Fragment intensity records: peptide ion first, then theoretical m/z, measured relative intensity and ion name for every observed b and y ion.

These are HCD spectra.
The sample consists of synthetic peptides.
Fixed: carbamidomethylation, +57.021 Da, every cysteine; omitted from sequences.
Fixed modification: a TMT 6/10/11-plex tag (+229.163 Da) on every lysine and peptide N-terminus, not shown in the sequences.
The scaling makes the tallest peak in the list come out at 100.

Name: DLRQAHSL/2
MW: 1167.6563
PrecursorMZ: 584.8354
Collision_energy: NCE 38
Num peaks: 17
110.071 89 H immonium
219.134 13 y2
345.197 75 b1
356.193 31 y3
371.724 20 b4 2+
407.243 21 b5 2+
412.741 2 y7 2+
427.230 7 y4
458.281 6 b2
475.772 92 b6 2+
519.288 48 b7 2+
614.382 16 b3
711.390 20 y6
742.441 6 b4
813.478 13 b5
824.474 100 y7
950.537 3 b6

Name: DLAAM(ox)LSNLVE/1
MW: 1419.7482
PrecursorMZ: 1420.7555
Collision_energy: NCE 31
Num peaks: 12
247.129 1 y2
345.197 37 b1
458.281 42 b2
529.318 79 b3
600.355 100 b4
674.372 2 y6
747.391 67 b5
860.475 43 b6
947.507 24 b7
1061.550 43 b8
1174.634 43 b9
1273.702 22 b10

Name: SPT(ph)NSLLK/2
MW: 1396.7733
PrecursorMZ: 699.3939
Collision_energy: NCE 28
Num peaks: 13
317.202 100 b1
376.276 54 y1
414.255 3 b2
489.360 24 y2
541.296 5 y7 2+
595.269 12 b3
602.444 11 y3
689.476 18 y4
709.312 4 b4
796.344 2 b5
803.519 43 y5
1022.512 5 b7
1081.586 9 y7